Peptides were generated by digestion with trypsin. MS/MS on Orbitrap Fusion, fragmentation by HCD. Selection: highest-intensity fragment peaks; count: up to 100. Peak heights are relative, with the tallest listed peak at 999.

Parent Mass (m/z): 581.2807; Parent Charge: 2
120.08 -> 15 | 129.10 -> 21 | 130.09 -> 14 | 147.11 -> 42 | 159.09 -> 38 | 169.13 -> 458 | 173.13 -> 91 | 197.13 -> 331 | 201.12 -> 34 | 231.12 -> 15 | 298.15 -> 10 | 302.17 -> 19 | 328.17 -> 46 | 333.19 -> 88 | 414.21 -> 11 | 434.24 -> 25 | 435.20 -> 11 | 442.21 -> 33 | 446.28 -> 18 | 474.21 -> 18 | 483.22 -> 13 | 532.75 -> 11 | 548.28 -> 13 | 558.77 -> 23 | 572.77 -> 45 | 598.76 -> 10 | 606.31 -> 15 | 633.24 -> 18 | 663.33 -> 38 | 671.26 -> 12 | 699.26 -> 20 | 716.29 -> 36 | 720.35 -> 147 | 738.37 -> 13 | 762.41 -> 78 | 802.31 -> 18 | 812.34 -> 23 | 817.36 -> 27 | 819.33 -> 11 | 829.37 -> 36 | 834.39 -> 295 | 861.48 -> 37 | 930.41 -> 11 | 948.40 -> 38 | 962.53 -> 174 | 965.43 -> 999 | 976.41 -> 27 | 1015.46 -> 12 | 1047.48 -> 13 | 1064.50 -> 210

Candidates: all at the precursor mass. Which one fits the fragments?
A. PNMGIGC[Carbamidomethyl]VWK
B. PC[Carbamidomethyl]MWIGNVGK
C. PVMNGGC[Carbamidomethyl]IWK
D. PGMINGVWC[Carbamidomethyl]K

C, that is, PVMNGGC[Carbamidomethyl]IWK. The b and y ions that match come to 6 for A, 4 for B, 17 for C and 4 for D.

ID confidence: 0.99
Matched peaks: 965.43 (y8) | 169.13 (a2) | 197.13 (b2) | 834.39 (y7) | 1064.50 (y9) | 720.35 (y6) | 333.19 (y2) | 328.17 (b3) | 572.77 (prec-NH3++) | 147.11 (y1) | 663.33 (y5) | 159.09 (Imm-W) | 948.40 (y8-NH3) | 716.29 (b7) | 829.37 (b8) | 442.21 (b4) | 817.36 (y7-NH3) | 812.34 (b8-NH3) | 129.10 (y1-H2O) | 699.26 (b7-NH3) | 446.28 (y3) | 231.12 (VM internal) | 606.31 (y4) | 130.09 (y1-NH3) | 483.22 (y8++) | 1047.48 (y9-NH3) | 1015.46 (b9) | 532.75 (y9++)